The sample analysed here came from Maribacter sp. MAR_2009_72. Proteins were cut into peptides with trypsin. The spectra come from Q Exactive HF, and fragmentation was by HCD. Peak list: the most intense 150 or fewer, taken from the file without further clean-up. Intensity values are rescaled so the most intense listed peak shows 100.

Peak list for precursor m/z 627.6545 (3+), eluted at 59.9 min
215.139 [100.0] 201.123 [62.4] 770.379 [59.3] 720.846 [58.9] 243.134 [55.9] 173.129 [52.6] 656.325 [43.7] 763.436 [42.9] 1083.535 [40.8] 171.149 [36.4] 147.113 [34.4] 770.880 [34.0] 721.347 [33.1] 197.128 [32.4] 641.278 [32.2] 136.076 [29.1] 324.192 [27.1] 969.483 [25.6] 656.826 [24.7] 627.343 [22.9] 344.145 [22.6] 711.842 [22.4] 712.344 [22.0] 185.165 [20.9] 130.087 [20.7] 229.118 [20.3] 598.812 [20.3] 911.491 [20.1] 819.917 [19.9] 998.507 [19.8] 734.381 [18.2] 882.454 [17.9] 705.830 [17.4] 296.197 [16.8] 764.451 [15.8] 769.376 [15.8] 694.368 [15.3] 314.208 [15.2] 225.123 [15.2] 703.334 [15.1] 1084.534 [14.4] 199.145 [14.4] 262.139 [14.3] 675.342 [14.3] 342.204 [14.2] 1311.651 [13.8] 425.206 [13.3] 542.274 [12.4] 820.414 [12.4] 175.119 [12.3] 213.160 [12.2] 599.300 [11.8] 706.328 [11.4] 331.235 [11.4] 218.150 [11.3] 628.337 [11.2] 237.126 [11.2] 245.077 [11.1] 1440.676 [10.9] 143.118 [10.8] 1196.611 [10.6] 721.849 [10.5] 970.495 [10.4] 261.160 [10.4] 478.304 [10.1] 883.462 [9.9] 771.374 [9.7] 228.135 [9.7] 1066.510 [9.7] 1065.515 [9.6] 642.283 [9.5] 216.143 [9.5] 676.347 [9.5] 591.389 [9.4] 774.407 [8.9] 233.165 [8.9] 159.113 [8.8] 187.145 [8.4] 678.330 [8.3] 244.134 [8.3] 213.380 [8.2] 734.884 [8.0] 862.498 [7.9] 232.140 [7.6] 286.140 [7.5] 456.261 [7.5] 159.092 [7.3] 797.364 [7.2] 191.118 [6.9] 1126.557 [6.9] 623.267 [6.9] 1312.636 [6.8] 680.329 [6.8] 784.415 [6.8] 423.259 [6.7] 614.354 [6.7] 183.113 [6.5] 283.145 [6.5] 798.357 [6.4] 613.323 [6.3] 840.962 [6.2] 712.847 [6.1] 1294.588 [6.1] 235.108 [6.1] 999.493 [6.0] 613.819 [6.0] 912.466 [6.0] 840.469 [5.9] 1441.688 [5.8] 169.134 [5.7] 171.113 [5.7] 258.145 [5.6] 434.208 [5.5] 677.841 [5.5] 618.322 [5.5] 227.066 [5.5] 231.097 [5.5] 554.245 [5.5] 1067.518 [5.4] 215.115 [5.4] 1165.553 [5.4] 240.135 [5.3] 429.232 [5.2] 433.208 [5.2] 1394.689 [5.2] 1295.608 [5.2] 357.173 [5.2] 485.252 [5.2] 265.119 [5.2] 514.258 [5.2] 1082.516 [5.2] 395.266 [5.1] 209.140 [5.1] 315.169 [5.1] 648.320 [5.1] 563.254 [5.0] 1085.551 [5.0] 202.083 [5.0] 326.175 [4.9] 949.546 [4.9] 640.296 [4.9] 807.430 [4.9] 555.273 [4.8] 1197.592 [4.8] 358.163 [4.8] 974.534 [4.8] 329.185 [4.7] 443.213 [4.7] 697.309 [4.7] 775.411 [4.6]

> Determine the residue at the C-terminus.
Lysine (K)

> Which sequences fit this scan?
1. ELVVEDLNSLKSEYDK	99%

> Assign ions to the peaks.
y_1-NH3	130.087
Imm-Y	136.076
y_1	147.113
internal-VV-CO	171.149
internal-SL-CO	173.129
internal-SL-H2O	183.113
internal-LV-CO	185.165
internal-VV	199.145
internal-SL	201.123
internal-NS	202.083
internal-LV	213.160
a_2	215.139
a_2 isotope	216.143
b_2-H2O	225.123
internal-ED-H2O	227.066
internal-LN	228.135
internal-VE	229.118
b_2	243.134
internal-ED	245.077
y_2	262.139
a_3	314.208
internal-LNS	315.169
b_3-H2O	324.192
b_3	342.204
internal-VED	344.145
internal-EDL	358.163
b_4-H2O	423.259
y_3	425.206
internal-VVED	443.213
y_8++	485.252
y_9++	542.274
y_4	554.245
y_10++	598.812
y_5-H2O	623.267
y_5	641.278
y_5 isotope	642.283
y_11++	656.325
y_11++ isotope	656.826
y_12-H2O++	711.842
y_12-H2O++ isotope	712.344
y_12-H2O++ 2nd isotope	712.847
y_12++	720.846
y_12++ isotope	721.347
y_12++ 2nd isotope	721.849
y_6	769.376
y_13++	770.379
y_13++ isotope	770.880
y_14++	819.917
y_14++ isotope	820.414
y_7	882.454
y_7 isotope	883.462
b_8	912.466
y_8	969.483
y_8 isotope	970.495
b_9	999.493
y_9-H2O	1065.515
y_9-NH3	1066.510
y_9-NH3 isotope	1067.518
y_9	1083.535
y_9 isotope	1084.534
y_10	1196.611
y_11	1311.651
y_12	1440.676
y_12 isotope	1441.688

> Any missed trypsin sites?
After K11; 1 in total.

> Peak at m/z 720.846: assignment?
The ion y_12++ gives the peak at m/z 720.846; it corresponds to the last 12 residues (EDLNSLKSEYDK), charge 2+.